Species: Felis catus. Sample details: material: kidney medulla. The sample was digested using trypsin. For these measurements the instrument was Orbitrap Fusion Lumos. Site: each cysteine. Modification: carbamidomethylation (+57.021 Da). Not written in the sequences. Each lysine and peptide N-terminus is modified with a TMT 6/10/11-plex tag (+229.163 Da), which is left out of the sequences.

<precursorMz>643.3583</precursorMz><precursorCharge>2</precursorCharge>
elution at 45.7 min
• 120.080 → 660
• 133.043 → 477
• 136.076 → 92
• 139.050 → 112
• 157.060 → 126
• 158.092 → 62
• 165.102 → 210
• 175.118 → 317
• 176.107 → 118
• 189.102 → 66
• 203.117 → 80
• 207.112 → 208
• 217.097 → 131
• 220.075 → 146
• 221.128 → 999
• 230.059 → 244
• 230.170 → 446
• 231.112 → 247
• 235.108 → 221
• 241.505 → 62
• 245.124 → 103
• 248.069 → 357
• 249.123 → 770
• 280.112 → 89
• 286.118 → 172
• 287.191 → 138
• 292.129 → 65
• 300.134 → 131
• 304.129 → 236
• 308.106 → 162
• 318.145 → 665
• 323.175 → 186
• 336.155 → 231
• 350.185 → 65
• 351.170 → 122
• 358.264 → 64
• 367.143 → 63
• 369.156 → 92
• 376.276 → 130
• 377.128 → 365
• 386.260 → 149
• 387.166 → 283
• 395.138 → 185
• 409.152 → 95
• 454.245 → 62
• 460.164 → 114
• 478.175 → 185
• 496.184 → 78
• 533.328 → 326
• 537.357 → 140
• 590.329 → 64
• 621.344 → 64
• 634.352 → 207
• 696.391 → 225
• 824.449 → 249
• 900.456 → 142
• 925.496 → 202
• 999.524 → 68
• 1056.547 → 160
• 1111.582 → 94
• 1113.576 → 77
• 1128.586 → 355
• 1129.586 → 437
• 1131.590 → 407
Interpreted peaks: 120.080 imm(F); 136.076 imm(Y); 158.092 y1-NH3; 175.118 y1; 230.170 tag ion; 245.124 y2-NH3; 287.191 b1; 358.264 a2; 386.260 b2; 533.328 b3; 590.329 y5; 634.352 p-H2O++; 696.391 b4; 824.449 b5; 900.456 y7; 925.496 b6; 999.524 y8
Peptide matches:
1. GVFYQTVSR (near certain)
Modifications: only the fixed ones | Formula: C56[13C]4H93N14[15N]O16 | Monoisotopic mass: 1284.7029 Da | Cleavages seen: 7 of 8 | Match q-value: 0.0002 | Protein's organism: Felis catus | Precursor neutral mass: 1284.702 Da